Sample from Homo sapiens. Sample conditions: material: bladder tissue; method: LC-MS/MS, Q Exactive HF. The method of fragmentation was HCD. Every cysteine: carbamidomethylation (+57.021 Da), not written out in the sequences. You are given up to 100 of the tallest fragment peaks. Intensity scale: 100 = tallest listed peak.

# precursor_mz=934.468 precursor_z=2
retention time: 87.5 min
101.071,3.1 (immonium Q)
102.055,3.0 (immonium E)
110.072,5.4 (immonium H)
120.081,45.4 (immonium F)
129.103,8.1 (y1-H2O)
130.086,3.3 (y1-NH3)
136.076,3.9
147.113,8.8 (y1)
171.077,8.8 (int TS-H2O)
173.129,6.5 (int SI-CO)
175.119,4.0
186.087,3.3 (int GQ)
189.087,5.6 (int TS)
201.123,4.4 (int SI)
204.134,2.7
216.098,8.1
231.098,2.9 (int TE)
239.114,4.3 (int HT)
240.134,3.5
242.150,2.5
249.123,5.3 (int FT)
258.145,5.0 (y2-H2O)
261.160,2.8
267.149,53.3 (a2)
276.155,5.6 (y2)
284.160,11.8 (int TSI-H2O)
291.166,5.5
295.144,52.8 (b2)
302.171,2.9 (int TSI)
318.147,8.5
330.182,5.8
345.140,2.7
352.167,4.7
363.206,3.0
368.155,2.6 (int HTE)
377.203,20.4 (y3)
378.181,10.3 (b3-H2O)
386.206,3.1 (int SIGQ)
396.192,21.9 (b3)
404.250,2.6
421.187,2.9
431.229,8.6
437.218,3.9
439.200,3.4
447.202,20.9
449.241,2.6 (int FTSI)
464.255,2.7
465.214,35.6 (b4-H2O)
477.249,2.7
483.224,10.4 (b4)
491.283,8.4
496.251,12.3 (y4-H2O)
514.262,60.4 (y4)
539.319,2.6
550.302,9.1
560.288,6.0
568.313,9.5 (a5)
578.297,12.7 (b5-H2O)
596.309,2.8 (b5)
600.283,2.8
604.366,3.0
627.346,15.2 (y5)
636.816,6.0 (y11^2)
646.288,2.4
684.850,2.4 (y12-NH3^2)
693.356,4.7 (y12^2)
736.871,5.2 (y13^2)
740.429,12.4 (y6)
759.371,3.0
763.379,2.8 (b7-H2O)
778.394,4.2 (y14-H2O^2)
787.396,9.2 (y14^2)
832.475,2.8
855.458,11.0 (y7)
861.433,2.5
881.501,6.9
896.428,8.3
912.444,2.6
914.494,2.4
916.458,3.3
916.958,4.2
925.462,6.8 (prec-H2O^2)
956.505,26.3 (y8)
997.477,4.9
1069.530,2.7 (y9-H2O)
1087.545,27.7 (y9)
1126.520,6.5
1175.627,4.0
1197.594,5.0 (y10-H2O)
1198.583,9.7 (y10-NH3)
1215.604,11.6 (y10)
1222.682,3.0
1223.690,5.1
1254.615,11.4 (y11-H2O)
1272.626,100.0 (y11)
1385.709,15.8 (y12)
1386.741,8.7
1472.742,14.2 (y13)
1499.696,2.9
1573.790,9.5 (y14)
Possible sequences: {"FFTSIGQMTDLIHTEK": "99%"}
Modified residues: none
Elemental formula: C84H130N20O26S
Calculated monoisotopic mass: 1866.9186 Da
Intensity explained: 78%
Precursor neutral mass: 1866.921 Da
Order taken from the database: none